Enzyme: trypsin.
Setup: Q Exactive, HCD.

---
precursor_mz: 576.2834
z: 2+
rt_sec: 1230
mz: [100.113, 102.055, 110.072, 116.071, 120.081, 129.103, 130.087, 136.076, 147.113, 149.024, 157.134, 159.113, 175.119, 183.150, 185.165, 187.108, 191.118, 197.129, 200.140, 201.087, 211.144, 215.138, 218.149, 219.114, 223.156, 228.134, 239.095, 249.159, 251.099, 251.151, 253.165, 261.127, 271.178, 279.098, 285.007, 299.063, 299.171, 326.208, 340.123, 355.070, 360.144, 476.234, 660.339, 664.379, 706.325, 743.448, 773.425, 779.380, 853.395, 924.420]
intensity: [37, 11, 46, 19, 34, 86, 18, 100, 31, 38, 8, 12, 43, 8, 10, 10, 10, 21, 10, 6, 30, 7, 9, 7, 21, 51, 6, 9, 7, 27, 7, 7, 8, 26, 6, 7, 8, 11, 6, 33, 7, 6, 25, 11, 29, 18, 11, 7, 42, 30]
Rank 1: GGIAFETEEAK
Probability correct: 0.99
Modified residues: none; Precursor mass error: +1.4 ppm; Bond coverage: 6 of 10; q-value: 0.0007; Precursor neutral mass: 1150.552 Da
What each peak is: y1 +K = 147.113, y2 +A = 218.149, y4 +EE = 476.234, y6 +ET = 706.325, y7 +F = 853.395, y8 +A = 924.420, b3 +GGI = 228.134, b4 +A = 299.171, y1-H2O = 129.103, y1-NH3 = 130.087, a3 = 200.140, a4 = 271.178, immonium E = 102.055, immonium F = 120.081